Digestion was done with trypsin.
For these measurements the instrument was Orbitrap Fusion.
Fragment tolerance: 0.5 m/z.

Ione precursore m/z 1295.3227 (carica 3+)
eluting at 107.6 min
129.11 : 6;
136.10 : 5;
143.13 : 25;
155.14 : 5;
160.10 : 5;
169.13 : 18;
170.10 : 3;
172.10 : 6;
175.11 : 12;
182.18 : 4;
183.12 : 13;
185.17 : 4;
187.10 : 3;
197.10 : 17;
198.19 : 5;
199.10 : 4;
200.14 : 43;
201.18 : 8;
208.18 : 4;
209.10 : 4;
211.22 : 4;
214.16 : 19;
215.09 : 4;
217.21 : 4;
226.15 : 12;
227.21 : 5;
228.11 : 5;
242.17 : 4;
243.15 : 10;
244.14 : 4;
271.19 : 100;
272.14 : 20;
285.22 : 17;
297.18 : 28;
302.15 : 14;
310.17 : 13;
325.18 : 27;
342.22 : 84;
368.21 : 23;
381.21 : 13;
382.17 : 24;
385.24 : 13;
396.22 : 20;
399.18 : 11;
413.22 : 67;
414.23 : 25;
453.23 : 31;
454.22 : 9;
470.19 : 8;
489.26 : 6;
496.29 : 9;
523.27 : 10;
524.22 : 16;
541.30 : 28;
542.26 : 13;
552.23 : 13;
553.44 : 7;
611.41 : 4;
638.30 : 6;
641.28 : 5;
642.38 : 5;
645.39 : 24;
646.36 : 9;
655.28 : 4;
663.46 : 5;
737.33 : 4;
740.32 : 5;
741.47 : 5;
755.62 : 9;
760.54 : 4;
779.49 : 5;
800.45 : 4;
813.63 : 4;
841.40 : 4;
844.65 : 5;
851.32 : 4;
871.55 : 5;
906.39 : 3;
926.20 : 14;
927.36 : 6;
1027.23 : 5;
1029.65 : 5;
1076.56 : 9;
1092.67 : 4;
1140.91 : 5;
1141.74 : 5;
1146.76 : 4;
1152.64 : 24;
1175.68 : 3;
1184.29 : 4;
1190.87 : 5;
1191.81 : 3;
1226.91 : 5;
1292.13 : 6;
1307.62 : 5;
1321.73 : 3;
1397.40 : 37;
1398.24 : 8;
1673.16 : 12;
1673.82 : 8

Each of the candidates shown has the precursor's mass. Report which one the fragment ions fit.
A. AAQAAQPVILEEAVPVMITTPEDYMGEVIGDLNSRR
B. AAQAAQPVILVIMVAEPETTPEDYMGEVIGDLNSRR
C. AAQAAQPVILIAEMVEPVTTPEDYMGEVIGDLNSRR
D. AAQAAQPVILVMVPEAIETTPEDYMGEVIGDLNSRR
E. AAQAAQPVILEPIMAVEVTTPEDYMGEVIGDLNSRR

E - AAQAAQPVILEPIMAVEVTTPEDYMGEVIGDLNSRR.

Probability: 99%
Fragment annotation: 136.10 [immonium Y], 143.13 [b2], 175.11 [y1], 243.15 [a3], 271.19 [b3], 325.18 [b4-NH3], 342.22 [b4], 385.24 [a5], 396.22 [b5-NH3], 413.22 [b5], 414.23 [b5 13C], 523.27 [b6-H2O], 524.22 [b6-NH3], 541.30 [b6], 542.26 [b6 13C], 638.30 [b7], 645.39 [y5], 646.36 [y5 13C], 737.33 [b8], 760.54 [y6], 800.45 [y7-NH3], 926.20 [y16 2+], 1027.23 [y18 2+], 1029.65 [y9], 1076.56 [y19 2+], 1092.67 [b11]